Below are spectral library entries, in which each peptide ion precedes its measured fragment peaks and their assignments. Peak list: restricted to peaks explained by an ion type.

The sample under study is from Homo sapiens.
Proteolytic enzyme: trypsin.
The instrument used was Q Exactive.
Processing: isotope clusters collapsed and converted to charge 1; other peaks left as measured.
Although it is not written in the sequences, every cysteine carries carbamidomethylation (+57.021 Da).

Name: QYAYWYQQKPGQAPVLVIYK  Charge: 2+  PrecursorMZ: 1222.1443
197.129 [0.10] (internal-PV)
257.124 [0.10] (internal-QQ)
264.134 [0.12] (a2)
292.128 [0.32] (b2)
310.175 [0.45] (y2)
310.212 [0.17] (internal-PVL)
350.148 [0.17] (internal-YW)
354.176 [0.18] (internal-PGQA)
363.165 [0.48] (b3)
409.280 [0.16] (internal-PVLV)
420.185 [0.17] (internal-YQQ)
423.259 [0.36] (y3)
478.207 [0.11] (internal-WYQ)
509.202 [0.22] (b4-NH3)
526.229 [0.21] (b4)
635.410 [0.15] (y5)
684.311 [0.10] (a5)
695.282 [0.36] (b5-NH3)
712.308 [0.22] (b5)
831.535 [0.27] (y7)
858.348 [0.10] (b6-NH3)
875.370 [0.11] (b6)
902.577 [0.10] (y8)
1113.472 [0.11] (b8-H2O)
1184.703 [1.00] (y11)
1312.800 [0.25] (y12)
1731.976 [0.15] (y15)
1918.043 [0.12] (y16)
Conf.: 0.99